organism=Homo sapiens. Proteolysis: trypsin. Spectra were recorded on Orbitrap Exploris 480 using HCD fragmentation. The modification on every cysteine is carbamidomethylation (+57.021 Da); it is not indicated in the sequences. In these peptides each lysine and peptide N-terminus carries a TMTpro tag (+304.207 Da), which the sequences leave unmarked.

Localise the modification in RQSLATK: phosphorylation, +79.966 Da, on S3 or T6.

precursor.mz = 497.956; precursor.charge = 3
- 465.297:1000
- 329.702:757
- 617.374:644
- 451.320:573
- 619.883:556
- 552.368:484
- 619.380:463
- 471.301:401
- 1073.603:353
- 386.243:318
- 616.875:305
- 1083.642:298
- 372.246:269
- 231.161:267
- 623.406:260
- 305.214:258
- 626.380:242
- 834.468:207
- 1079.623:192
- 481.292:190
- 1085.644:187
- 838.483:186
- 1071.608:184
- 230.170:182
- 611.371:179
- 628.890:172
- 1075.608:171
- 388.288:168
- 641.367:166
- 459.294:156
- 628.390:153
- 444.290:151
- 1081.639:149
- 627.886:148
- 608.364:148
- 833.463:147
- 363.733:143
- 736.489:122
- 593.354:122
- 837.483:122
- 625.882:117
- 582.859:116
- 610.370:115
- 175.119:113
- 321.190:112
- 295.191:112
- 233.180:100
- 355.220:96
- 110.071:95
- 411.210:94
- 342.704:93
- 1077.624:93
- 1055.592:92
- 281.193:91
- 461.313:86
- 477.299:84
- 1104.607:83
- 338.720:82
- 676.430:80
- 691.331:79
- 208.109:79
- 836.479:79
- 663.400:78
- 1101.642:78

Ion evidence (y(2) at 552.368, y(3) at 623.406 and y(4) at 736.489) fits S3, not T6. The position is S3, as in RQS(+79.97)LATK.

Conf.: almost certain, 99%
Ion assignments: precursor-H3PO4^3+ (465.30), b(3)-H3PO4^2+ (329.70), y(1) (451.32), y(2) (552.37), b(4)-H3PO4^2+ (386.24), b(1)^2+ (231.16), y(3) (623.41), intact tag (305.21), y(4) (736.49), b(2)^2+ (295.19), b(1) (461.31)